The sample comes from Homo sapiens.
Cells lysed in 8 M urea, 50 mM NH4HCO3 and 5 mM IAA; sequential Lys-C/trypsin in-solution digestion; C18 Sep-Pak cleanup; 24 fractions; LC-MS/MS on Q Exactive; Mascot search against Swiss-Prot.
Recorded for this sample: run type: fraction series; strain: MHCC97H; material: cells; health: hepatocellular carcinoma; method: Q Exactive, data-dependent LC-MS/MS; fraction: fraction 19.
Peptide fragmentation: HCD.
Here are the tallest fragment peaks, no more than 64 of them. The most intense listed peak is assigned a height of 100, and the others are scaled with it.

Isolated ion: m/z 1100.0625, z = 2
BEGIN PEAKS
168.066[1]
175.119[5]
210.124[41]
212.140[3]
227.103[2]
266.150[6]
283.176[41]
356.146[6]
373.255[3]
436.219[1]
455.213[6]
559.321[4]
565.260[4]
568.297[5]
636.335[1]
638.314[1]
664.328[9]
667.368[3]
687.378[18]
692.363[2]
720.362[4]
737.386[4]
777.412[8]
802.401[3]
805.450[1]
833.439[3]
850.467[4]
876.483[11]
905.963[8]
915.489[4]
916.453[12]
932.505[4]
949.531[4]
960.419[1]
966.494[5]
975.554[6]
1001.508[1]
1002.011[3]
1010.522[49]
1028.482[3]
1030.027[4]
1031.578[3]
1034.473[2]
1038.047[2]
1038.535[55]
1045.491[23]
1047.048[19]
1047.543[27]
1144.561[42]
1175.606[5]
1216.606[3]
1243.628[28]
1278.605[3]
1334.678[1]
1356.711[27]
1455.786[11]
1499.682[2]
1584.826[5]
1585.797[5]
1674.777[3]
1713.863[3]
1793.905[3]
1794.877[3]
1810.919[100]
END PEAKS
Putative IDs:
1) (+42.01)-M(+15.99)AKPEEVLVVENDQGEVVR - 0.90
PTMs: acetylation on the N-terminus and oxidation on M1
Chemical formula: C93H155N25O34S
Theoretical neutral mass: 2198.0889 Da
Assignments: y1+ = 175.119, int PE = 227.103, int PEE = 356.146, y3+ = 373.255, int PEEV = 455.213, y5+ = 559.321, int PEEVL = 568.297, int PEEVLV = 667.368, y6+ = 687.378, y7+ = 802.401, y16++ = 905.963, y8+ = 916.453, y9+ = 1045.491, y10+ = 1144.561, y11+ = 1243.628, y12+ = 1356.711, y13+ = 1455.786, y14+ = 1584.826, y15+ = 1713.863, y16-NH3+ = 1793.905, y16+ = 1810.919